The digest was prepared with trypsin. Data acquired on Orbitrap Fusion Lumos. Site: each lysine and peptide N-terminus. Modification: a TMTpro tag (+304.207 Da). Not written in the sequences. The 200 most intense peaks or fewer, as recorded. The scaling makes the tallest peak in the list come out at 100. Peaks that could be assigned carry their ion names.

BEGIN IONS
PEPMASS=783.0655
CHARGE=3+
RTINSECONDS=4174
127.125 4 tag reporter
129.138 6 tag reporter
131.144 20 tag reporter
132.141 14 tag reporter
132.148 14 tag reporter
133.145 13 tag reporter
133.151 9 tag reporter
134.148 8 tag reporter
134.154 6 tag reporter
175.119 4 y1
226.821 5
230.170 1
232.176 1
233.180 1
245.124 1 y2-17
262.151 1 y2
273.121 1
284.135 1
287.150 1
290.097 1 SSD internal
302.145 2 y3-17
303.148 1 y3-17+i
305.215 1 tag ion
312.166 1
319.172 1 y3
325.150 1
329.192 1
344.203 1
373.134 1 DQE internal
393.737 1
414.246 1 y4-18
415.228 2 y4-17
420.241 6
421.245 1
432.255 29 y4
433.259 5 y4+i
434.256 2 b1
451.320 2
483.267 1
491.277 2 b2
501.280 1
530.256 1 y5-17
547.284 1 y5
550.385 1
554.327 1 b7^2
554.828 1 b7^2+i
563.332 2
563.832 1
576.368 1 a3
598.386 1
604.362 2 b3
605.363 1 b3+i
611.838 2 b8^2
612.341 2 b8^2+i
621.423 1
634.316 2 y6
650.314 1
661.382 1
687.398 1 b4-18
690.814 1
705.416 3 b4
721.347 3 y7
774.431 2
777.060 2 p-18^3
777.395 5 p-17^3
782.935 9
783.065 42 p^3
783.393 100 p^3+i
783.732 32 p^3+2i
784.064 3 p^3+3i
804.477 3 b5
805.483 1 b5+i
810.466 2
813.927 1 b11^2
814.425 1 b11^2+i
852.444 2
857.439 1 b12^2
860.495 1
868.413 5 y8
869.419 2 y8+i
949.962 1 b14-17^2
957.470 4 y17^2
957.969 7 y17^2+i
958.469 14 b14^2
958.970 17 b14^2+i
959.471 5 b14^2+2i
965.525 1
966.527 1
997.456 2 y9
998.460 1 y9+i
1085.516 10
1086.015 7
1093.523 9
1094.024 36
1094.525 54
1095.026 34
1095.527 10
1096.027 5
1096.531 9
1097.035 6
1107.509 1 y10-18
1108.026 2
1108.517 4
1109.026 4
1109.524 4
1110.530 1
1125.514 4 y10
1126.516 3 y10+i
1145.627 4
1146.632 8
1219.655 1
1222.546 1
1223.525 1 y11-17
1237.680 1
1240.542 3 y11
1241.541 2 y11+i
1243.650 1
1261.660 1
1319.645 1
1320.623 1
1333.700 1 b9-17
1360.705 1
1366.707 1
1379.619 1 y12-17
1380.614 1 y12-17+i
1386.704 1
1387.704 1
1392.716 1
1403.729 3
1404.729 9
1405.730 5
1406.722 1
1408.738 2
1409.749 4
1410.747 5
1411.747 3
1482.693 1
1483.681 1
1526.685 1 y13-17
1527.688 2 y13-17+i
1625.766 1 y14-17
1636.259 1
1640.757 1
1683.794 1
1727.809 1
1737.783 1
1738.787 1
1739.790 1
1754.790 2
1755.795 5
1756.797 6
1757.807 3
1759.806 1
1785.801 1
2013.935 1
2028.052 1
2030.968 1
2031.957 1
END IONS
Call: EGLTVFRDQEFSSDLGSR, probability 0.99
Modifications: only the fixed ones
Formula: C95[13C]7H160N26[15N]2O35
Cleavages seen: 16 of 17
Neutral mass: 2346.175 Da